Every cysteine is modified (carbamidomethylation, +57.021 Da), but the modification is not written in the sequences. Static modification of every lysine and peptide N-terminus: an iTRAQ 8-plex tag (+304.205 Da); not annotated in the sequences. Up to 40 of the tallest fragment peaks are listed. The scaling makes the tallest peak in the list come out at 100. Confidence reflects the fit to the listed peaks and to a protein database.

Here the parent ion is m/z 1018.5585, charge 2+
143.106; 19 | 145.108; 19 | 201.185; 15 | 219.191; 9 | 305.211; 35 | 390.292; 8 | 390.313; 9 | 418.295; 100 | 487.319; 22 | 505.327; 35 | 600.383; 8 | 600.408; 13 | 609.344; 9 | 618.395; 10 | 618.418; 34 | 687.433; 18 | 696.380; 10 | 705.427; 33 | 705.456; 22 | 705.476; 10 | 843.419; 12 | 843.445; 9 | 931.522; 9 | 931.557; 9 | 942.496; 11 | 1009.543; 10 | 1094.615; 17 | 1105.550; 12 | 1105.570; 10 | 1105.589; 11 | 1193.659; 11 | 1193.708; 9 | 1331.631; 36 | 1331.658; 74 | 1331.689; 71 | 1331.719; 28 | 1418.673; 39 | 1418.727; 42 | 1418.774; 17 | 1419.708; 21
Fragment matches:
305.211  cleaved tag
418.295  b1
487.319  b2-H2O
505.327  b2
600.408  b3-H2O
609.344  y5
618.418  b3
687.433  b4-H2O
696.380  y6
705.456  b4
843.445  y7
931.557  b6
942.496  y8
1009.543  p-H2O(2+)
1094.615  b7
1105.570  y9
1193.659  b8
1331.658  y11
1418.673  y12
Suggested sequence: ISLSPEYVFSVSTFR - 99%
Molecular formula: C88[13C]7H146N21[15N]O27
Intensity explained: 54%
Backbone bonds with an ion: 9 of 14
Protein match: Collagen type VI alpha 3 chain (COL6A3, A0ABI7X184)
Position in protein: 1175-1189

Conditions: Source species: Felis catus. Conditions of this sample: time: 7 days post-infection. The digesting enzyme was trypsin. Measured on TripleTOF 5600.